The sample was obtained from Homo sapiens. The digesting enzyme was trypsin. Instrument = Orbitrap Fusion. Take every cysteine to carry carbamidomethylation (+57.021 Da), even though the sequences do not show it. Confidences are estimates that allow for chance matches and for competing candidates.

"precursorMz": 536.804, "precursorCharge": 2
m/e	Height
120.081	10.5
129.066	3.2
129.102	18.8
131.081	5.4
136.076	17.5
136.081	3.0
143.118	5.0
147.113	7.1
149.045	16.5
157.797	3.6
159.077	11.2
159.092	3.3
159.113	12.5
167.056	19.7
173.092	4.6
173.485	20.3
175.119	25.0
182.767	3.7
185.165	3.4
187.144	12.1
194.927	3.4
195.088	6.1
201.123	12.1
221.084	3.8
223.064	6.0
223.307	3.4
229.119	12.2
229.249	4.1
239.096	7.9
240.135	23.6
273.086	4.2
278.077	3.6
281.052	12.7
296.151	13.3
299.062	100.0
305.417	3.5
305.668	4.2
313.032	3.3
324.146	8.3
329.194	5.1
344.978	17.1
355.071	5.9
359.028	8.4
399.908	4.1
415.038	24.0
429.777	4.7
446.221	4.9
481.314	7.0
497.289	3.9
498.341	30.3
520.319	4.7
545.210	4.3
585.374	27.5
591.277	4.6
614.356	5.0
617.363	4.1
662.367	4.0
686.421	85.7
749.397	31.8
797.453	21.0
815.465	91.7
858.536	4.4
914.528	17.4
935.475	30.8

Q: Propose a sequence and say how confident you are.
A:
  ASVETSPLLR - 99%

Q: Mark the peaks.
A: a2 = 131.081, b2 = 159.077, y1 = 175.119, b3-H2O = 240.135, y4-NH3 = 481.314, y4 = 498.341, y5 = 585.374, y6 = 686.421, y7-H2O = 797.453, y7 = 815.465, y8 = 914.528